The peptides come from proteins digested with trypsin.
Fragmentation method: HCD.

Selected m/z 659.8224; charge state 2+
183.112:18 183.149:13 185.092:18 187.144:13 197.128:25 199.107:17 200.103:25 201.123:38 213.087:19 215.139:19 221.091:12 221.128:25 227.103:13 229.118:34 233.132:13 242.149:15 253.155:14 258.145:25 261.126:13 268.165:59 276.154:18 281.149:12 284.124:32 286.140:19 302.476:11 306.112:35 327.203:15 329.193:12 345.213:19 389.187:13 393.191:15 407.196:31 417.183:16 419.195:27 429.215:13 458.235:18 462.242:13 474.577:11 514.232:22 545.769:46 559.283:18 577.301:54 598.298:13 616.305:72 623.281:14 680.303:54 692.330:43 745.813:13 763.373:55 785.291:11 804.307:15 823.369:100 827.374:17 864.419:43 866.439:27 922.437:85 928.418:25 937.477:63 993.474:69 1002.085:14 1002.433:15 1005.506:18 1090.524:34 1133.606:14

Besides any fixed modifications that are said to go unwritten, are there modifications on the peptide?
No modifications to list.

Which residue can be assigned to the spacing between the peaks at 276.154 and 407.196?
Spacing 131.042 -> methionine (M), residue mass 131.040.

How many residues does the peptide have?
The peptide is 12 residues long.

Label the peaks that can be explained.
276.154	y(2)
407.196	y(3)
577.301	y(5)
692.330	y(6)
823.369	y(7)
922.437	y(8)
993.474	y(9)
1090.524	y(10)
545.769	y(10)^2+
229.118	b(2)
258.145	y(2)-H2O
389.187	y(3)-H2O
201.123	a(2)
268.165	internal-PAV
284.124	internal-DPA
286.140	internal-DGL
417.183	internal-AVMD
514.232	internal-PAVMD

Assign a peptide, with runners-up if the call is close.
LDPAVMDGLMEK, 0.99
Likely interfering peptide: KPVASYYGALTFGTEAM(+15.99)R [z=3] - y(3) 393.191, y(5) 623.281, y(6) 680.303, y(7) 827.374, b(8) 866.439, y(8) 928.418, b(9) 937.477